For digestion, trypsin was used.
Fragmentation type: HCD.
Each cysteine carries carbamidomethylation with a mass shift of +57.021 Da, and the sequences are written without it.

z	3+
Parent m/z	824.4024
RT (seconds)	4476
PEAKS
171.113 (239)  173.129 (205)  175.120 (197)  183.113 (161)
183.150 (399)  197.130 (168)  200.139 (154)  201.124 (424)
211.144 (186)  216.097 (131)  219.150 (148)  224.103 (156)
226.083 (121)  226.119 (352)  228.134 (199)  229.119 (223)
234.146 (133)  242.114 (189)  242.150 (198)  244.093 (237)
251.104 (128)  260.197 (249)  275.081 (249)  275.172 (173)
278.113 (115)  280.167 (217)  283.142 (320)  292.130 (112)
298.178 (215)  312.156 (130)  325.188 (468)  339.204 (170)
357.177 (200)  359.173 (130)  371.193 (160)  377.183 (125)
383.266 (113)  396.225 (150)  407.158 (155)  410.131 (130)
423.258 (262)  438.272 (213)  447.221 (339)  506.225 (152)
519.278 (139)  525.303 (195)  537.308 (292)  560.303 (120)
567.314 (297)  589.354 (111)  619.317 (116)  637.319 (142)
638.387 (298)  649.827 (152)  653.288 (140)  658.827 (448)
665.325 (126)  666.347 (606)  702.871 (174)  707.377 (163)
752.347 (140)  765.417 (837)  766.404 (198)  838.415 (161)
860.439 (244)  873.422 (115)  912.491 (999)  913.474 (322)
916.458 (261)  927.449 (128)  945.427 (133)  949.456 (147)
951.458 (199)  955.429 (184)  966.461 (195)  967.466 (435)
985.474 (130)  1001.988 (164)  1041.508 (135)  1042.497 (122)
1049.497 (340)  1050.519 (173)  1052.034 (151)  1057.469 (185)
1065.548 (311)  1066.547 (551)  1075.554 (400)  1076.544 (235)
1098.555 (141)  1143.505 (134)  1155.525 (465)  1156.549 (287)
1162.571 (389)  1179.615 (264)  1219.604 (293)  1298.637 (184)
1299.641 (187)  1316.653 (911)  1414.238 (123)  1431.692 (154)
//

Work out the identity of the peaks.
260.197 (y2+), 423.258 (y3+), 537.308 (y4+), 666.347 (y5+), 765.417 (y6+), 912.491 (y7+), 1075.554 (y8+), 1162.571 (y9+), 1219.604 (y10+), 1316.653 (y11+), 658.827 (y11++), 201.124 (b2+), 298.178 (b3+), 525.303 (b5+), 638.387 (b6+), 1041.508 (b9+), 1155.525 (b10+), 1298.637 (y11-H2O+), 1299.641 (y11-NH3+), 649.827 (y11-H2O++), 183.113 (b2-H2O+), 280.167 (b3-H2O+), 173.129 (a2+), 224.103 (internal-PGS-H2O), 242.114 (internal-PGS), 325.188 (internal-PIN), 357.177 (internal-NLE), 407.158 (internal-ENY), 438.272 (internal-PINL), 506.225 (internal-VENY), 567.314 (internal-PINLE)

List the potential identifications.
ISPINLENCNPGSYFVENYIK, 99%

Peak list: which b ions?
b2, b3, b5, b6, b9 and b10.

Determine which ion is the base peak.
Ion: y7+. m/z: 912.491. Corresponds to the last 7 residues (FVENYIK), charge 1+.